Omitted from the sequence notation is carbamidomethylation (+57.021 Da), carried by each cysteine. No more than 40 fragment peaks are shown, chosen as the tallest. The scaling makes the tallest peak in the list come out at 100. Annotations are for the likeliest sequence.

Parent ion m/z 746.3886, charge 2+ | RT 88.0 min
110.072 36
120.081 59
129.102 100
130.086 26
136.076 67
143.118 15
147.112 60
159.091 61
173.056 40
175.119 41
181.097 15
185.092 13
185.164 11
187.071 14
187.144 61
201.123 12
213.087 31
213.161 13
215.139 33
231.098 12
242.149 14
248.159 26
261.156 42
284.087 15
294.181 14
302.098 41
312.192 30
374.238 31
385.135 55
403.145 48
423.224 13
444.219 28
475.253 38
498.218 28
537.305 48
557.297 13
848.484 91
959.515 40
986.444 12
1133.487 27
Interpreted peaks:
mz,ion
147.112,y1 +K
261.156,y2 +N
374.238,y3 +L
537.305,y4 +Y
848.484,y7 +PTI
173.056,b2 +DG
302.098,b3 +E
403.145,b4 +T
129.102,y1-H2O
130.086,y1-NH3
959.515,y8-NH3
284.087,b3-H2O
385.135,b4-H2O
498.218,b5-H2O
187.071,int(GE)
187.144,int(TL-CO)
213.087,int(ET-H2O)
215.139,int(TL)
231.098,int(ET)
242.149,int(LQ)
294.181,int(PTI-H2O)
312.192,int(PTI)
475.253,int(PTIY)
136.076,imm(Y)
Top candidate: DGETLQPTIYLNK (99%)
Mods: none
Calculated mass: 1490.7617 Da
Error: +0.7 ppm
Bonds covered: 8 of 12
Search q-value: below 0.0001
Observed mass: 1490.763 Da

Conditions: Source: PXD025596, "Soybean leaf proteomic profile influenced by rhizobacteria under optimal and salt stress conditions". The biological source of the sample is Glycine max. The sample: material: leaf; setting: growth chamber, vermiculite; time: 28 days after planting. Peptides were generated by digestion with trypsin. Spectra were acquired on Q Exactive HF.